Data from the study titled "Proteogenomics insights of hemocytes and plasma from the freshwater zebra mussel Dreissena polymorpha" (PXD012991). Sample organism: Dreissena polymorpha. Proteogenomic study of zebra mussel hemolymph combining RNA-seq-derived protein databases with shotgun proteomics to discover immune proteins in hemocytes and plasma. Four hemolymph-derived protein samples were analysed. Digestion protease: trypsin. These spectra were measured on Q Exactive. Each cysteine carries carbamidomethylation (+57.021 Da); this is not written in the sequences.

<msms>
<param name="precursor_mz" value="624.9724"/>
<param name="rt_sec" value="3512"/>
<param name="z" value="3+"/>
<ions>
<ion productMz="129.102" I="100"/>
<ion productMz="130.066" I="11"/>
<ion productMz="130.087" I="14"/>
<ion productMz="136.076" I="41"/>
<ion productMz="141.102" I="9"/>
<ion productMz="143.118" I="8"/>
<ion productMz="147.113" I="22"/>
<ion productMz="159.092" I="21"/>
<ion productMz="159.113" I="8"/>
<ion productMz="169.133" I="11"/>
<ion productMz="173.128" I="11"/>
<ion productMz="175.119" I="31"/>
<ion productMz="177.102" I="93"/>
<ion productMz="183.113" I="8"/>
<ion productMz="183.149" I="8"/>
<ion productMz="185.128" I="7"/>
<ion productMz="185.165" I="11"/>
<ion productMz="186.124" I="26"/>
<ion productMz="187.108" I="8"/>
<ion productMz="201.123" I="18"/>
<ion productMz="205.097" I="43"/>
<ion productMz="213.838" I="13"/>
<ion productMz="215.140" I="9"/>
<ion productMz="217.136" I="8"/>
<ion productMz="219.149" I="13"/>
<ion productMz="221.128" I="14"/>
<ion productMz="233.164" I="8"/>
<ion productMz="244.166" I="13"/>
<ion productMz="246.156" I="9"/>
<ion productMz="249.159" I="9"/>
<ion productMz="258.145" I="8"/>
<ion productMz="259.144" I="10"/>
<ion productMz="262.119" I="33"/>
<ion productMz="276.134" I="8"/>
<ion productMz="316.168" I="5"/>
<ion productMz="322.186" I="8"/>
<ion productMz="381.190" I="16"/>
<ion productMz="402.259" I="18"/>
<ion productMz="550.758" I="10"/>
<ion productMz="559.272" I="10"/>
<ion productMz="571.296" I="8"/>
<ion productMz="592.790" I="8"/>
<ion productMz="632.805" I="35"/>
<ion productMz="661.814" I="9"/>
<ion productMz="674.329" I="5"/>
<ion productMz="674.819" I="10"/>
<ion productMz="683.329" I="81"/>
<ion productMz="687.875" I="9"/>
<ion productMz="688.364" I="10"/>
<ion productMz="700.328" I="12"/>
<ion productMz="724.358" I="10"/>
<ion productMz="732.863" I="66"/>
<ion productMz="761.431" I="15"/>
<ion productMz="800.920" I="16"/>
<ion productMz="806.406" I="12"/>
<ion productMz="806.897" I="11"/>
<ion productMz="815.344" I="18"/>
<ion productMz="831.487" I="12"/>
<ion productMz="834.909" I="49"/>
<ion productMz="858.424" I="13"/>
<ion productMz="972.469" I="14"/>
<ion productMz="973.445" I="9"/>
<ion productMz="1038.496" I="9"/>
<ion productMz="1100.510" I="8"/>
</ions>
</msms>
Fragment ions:
* 177.102 = a2
* 683.329 = y12++
* 732.863 = y13++
* 834.909 = y15++
* 205.097 = b2
* 632.805 = y11++
* 262.119 = b3
* 175.119 = y1
* 402.259 = y3
* 201.123 = int VT
* 173.128 = int VT-CO
* 550.758 = y10-NH3++
* 259.144 = y4++
* 559.272 = y10++
* 674.819 = y12-NH3++
* 246.156 = y2
* 183.113 = int VT-H2O
* 1100.510 = y10-NH3
* 276.134 = int FQ
* 571.296 = y5-NH3
* 674.329 = y12-H2O++
Putative IDs:
#1 GFGFVTFQNSAEADRAR - 0.99
Mods: none; Molecular formula: C82H121N25O26; Protein match: RRM domain-containing protein (DPMN_181883, A0A9D4DEH4); Protein's organism: Dreissena polymorpha; Neutral mass: 1871.895 Da